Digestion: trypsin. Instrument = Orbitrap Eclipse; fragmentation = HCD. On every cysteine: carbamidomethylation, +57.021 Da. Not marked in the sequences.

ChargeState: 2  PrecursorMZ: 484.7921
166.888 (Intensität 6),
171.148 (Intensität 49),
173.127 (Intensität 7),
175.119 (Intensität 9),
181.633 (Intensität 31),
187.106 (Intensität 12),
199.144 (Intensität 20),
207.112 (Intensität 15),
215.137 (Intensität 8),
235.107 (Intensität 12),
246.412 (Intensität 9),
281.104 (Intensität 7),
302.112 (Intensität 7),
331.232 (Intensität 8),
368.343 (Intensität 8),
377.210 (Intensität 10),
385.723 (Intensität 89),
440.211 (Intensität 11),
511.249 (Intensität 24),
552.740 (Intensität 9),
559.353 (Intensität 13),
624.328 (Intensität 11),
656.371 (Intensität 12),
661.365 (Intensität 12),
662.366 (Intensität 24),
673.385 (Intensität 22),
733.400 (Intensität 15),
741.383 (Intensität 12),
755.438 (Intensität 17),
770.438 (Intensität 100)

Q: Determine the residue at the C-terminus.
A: Lysine (K).

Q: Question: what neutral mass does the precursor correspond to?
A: The expression (m/z − 1.00728) × 2 evaluates to 967.570 Da.

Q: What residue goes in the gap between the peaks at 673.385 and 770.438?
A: Here the gap is 97.053, a match for proline (P) with its residue mass of 97.053.

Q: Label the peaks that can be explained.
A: 331.23 is y3, 673.39 is y6, 770.44 is y7, 385.72 is y7²⁺, 199.14 is b2, 377.21 is y7-NH3²⁺, 171.15 is a2, 440.21 is internal PNLD, 511.25 is internal PNLDA

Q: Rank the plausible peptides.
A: VVPNLDAIK
P(correct): 0.98

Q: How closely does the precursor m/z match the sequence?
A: Theoretical m/z = 484.7924, thus error = -0.6 ppm.

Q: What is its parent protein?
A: 5-methyltetrahydropteroyltriglutamate--homocysteine methyltransferase (MET6, P05694), residues 256 to 264.

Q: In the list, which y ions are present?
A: y3, y6 and y7.

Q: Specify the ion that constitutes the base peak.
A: The peak at m/z 770.438 belongs to y7, i.e. the last 7 residues (PNLDAIK), charge 1+.